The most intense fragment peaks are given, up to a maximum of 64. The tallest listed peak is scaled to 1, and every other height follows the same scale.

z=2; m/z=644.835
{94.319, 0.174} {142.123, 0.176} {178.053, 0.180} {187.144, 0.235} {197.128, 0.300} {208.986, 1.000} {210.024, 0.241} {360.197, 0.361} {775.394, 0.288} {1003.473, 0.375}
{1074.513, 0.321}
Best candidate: ITANNTNSIGGAR
ID confidence: 90%
Alternative assignments: none close
Modifications: none
Elemental formula: C51H89N19O20
Monoisotopic mass: 1287.6531 Da
Intensity explained: 51%
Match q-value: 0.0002
Fragment assignments: 1003.473 = y10; 360.197 = y4; 1074.513 = y11; 197.128 = b2-18; 775.394 = y8; 187.144 = a2

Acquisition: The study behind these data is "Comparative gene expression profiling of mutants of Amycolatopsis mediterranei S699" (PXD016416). Species of origin: Amycolatopsis mediterranei S699. Recorded for this sample: material: cells. enzyme=trypsin. Acquisition was done on Q Exactive.